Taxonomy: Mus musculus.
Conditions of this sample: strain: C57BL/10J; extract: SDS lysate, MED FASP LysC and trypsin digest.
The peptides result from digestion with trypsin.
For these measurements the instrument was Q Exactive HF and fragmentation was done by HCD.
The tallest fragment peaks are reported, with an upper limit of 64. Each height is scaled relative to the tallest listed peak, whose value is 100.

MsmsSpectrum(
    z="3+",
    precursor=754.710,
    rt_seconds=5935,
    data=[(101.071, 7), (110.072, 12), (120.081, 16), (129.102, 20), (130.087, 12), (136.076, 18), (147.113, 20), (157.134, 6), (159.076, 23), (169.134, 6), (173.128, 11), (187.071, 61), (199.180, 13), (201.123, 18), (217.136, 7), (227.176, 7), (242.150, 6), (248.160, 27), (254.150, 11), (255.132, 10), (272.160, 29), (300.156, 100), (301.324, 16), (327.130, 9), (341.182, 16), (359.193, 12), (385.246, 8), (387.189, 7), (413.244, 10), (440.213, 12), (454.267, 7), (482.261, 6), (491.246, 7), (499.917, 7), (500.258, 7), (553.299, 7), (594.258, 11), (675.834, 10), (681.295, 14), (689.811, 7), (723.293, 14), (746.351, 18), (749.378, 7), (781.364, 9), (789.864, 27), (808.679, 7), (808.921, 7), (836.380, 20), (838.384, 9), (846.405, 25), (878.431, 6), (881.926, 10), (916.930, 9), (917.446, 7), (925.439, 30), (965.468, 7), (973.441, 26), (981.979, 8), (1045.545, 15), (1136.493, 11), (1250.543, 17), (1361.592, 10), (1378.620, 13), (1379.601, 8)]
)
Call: DALLSALSIQNYHLECNETK
Confidence in the match: very high
Other contenders: none close
Formula: C97H156N26O34S | Monoisotopic mass: 2261.0998 Da | Intensity explained: 76% | Bonds covered: 17 of 19 | Stretches of unproven order: D1-A2, N17-E18
What each peak is: 147.113 is y1 | 248.160 is y2 | 491.246 is y4 | 594.258 is y5 | 723.293 is y6 | 836.380 is y7 | 973.441 is y8 | 1136.493 is y9 | 1250.543 is y10 | 1378.620 is y11 | 689.811 is y11^2 | 746.351 is y12^2 | 789.864 is y13^2 | 846.405 is y14^2 | 881.926 is y15^2 | 925.439 is y16^2 | 981.979 is y17^2 | 187.071 is b2 | 300.156 is b3 | 413.244 is b4 | 129.102 is y1-18 | 130.087 is y1-17 | 359.193 is y3-18 | 1361.592 is y11-17 | 681.295 is y11-17^2 | 916.930 is y16-17^2 | 482.261 is b5-18 | 553.299 is b6-18 | 159.076 is a2 | 272.160 is a3 | 385.246 is a4 | 173.128 is LS-28 internal | 199.180 is LL-28 internal | 201.123 is LS internal | 227.176 is LL internal | 242.150 is IQ internal | 101.071 is immonium Q | 110.072 is immonium H | 136.076 is immonium Y